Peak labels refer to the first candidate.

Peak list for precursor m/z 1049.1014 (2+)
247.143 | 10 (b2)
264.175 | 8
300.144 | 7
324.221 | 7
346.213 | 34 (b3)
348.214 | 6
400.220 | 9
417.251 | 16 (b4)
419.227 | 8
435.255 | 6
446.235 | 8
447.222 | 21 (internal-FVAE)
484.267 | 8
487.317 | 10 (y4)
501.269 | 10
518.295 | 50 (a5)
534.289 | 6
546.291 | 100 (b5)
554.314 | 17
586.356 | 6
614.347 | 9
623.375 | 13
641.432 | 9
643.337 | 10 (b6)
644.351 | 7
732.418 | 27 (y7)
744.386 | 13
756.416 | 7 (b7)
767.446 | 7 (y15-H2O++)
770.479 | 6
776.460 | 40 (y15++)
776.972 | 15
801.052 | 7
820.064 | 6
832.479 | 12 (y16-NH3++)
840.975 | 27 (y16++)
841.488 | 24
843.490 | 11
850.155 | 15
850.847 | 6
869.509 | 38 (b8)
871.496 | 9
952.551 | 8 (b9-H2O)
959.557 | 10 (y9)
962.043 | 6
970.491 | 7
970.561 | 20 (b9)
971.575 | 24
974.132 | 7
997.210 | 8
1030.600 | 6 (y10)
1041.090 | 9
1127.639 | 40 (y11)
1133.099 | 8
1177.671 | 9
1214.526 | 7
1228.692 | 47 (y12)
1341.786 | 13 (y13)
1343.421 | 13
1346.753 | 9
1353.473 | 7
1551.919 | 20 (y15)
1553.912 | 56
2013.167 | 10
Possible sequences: {"VFVAEPLLTPAQVSASNLLK": "confident, 99%"}
Precursor error: +0.1 ppm
Matched intensity: 57%
Protein: Cilia- and flagella-associated protein 70 (Cfap70, D3YVL2)
Location: 151-170
Organism: Mus musculus
Stretches of unproven order: V1-F2, Q12-V13, S14-S16, N17-K20

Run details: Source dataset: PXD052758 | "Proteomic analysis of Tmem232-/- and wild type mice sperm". The biological material was derived from Mus musculus. Sample conditions: material: sperm from caudal epididymis; time: 8 weeks old; multiplexed genotypes: Tmem232 knockout and wild type. The digestion used trypsin. For these measurements the instrument was timsTOF Pro. The software merged each recognised isotope cluster into one peak at charge 1.